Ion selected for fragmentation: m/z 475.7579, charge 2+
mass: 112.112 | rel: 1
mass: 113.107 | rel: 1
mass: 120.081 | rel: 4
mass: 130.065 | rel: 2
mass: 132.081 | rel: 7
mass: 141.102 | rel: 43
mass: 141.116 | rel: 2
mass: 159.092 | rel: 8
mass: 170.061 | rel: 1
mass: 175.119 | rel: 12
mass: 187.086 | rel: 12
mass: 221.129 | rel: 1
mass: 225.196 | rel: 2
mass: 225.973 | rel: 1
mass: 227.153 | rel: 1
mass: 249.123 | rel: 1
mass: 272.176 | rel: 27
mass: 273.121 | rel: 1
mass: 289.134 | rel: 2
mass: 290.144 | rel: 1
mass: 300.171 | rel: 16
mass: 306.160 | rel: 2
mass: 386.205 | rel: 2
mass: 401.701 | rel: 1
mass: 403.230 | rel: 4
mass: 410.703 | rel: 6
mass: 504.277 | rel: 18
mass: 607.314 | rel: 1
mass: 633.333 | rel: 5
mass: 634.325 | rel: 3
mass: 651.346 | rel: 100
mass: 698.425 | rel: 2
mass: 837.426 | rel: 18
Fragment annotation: 175.119 = y1 +R | 290.144 = y2 +D | 403.230 = y3 +L | 504.277 = y4 +T | 651.346 = y5 +F | 837.426 = y6 +W | 300.171 = b2 +LW | 273.121 = y2-NH3 | 386.205 = y3-NH3 | 633.333 = y5-H2O | 634.325 = y5-NH3 | 410.703 = y6-NH3++ | 272.176 = a2 | 221.129 = FT-CO internal | 249.123 = FT internal | 120.081 = imm F | 159.092 = imm W
Peptide call: LWFTLDR
Confidence: 0.99
Alternatives: none
Modifications: none
Calculated mass: 949.5022 Da
Bond coverage: 6 of 6
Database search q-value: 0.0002
Measured neutral mass: 949.501 Da
Order taken from the database: none

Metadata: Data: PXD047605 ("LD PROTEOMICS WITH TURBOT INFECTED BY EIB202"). The sample was obtained from Scophthalmus maximus. Proteins were digested with trypsin. Measured on Q Exactive HF (HCD).